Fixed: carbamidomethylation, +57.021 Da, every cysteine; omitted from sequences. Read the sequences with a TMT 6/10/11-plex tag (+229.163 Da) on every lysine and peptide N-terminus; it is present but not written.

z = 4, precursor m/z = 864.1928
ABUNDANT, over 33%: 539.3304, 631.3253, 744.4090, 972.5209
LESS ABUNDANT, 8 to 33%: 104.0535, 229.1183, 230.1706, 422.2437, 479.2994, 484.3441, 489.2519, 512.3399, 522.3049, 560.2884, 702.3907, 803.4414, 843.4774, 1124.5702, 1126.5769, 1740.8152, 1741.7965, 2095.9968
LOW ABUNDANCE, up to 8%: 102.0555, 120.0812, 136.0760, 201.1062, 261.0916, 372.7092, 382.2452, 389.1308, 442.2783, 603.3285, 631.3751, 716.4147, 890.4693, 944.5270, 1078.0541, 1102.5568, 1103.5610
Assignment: SGDAAIVEMVPGKPMCVESFSTYPPLGR
Estimated confidence: almost certain
Modifications: only the fixed ones | Molecular formula: C147[13C]8H247N35[15N]2O45S3 | Calculated monoisotopic mass: 3452.7548 Da | Error: -3.7 ppm | Share of listed intensity explained: 88% | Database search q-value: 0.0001 | Protein: Elongation factor 1-alpha (eef1a, Q92005) | Neutral mass: 3452.742 Da | Residues the ladder does not order: S1-D3, G12-K13, P14-E18, S19-F20, P25-R28
Peak identities:
- 102.0555: imm. E
- 104.0535: imm. M
- 120.0812: imm. F
- 136.0760: imm. Y
- 229.1183: internal VE
- 230.1706: whole tag
- 261.0916: internal EM
- 389.1308: internal PMC
- 442.2783: y4
- 489.2519: b3
- 512.3399: internal PGK
- 522.3049: y5-NH3
- 539.3304: y5
- 560.2884: b4
- 603.3285: a5
- 631.3253: b5
- 702.3907: y6
- 716.4147: a6
- 744.4090: b6
- 803.4414: y7
- 843.4774: b7
- 890.4693: y8
- 944.5270: a8
- 972.5209: b8
- 1078.0541: y17^2
- 1103.5610: b9
- 1124.5702: y10
- 1126.5769: y18^2
- 1740.8152: y15

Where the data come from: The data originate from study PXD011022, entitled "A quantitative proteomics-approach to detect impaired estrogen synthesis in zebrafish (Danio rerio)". Sample origin: Danio rerio. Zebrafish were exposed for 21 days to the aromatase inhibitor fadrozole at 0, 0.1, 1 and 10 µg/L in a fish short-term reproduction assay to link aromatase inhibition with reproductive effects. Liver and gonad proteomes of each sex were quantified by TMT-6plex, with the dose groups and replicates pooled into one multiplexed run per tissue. Conditions of this sample: material: liver; time: 21 days exposure. Digestion: trypsin. Spectra were acquired on Q Exactive.